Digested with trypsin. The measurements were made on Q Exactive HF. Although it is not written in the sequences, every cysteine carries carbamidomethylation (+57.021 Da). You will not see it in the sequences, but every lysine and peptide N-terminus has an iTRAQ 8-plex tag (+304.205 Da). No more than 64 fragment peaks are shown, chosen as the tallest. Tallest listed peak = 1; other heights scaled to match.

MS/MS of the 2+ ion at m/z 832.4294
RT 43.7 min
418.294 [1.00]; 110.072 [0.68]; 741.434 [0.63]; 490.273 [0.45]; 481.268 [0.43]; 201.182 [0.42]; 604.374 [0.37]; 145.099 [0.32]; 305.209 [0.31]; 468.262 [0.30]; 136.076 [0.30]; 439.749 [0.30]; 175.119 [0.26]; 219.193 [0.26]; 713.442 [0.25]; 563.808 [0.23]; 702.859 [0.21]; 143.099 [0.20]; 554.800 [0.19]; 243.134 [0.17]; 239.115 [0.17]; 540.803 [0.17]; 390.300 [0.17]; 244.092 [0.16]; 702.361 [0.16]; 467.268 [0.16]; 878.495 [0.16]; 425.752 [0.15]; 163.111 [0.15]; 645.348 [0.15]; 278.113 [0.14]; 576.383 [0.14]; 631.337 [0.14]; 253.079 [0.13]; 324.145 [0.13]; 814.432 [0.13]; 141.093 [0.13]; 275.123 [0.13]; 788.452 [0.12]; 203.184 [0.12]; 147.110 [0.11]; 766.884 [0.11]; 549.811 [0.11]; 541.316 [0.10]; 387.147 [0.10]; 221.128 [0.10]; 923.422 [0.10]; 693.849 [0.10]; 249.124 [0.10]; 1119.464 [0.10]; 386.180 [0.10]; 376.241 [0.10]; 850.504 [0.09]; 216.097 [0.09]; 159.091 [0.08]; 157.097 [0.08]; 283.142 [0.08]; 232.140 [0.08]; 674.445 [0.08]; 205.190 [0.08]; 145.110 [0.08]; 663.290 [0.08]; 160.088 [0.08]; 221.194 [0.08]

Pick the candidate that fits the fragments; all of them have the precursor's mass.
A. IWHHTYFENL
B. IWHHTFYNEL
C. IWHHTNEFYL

B, namely IWHHTFYNEL.

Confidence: confident
Peak labels:
y7+ 923.42
b1+ 418.29
b2+ 604.37
b3+ 741.43
b4+ 878.50
b5++ 490.27
b6++ 563.81
b7++ 645.35
b8++ 702.36
b9++ 766.88
y2-H2O+ 243.13
b5-H2O++ 481.27
b6-H2O++ 554.80
b8-NH3++ 693.85
a1+ 390.30
a2+ 576.38
a3+ 713.44
NE-CO internal 216.10
TF-CO internal 221.13
HT internal 239.12
NE internal 244.09
TF internal 249.12
HH internal 275.12
YN internal 278.11
WH internal 324.15
HTF internal 386.18
imm. H 110.07
imm. Y 136.08
imm. W 159.09
b8++ isotope 702.86